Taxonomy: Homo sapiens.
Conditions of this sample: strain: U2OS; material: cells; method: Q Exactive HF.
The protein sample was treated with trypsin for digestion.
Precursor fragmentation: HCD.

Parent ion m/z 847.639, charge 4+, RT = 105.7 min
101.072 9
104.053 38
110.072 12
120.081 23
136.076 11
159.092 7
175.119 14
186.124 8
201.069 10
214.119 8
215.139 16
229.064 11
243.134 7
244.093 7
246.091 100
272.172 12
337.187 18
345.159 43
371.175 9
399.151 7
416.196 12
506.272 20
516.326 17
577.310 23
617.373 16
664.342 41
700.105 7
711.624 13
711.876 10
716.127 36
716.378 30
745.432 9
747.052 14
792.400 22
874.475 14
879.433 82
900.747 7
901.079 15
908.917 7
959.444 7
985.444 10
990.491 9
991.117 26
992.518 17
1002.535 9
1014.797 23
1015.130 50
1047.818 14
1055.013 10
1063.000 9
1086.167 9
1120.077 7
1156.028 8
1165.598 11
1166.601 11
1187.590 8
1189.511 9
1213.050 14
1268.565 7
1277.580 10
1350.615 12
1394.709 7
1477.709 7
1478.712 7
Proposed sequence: MNVAGDVFQNGESATHHNPDSWISQSASFPR selected as M+1
How sure: fairly high
Modifications: none
Calculated monoisotopic mass: 3385.5171 Da
Bonds covered: 16 of 30
Protein match: Zinc finger MYM-type protein 2 (ZMYM2, Q9UBW7)
Position in protein: 264-294
Organism: Homo sapiens
Precursor neutral mass: 3386.527 Da (M+1 peak)
Fragment ions: b2 = 246.09, y8 = 879.43, y28+++ isotope = 1015.13, b3 = 345.16, y6 = 664.34, M immonium = 104.05, y27+++ = 991.12, y28+++ = 1014.80, F immonium = 120.08, y5 = 577.31, y7 = 792.40, y4 = 506.27, y9 = 992.52, y24+++ isotope = 901.08, y1 = 175.12, y22++ = 1213.05, y29+++ = 1047.82, b4 = 416.20, y2 = 272.17, y24++ = 1350.62, H immonium = 110.07, b2-NH3 = 229.06, Q immonium = 101.07, y19++ = 1063.00, internal NV-CO = 186.12, y21++ = 1156.03, internal NV = 214.12, y13 isotope = 1478.71, internal AGD = 244.09, y13 = 1477.71, W immonium = 159.09, y23-NH3++ = 1268.57, y24+++ = 900.75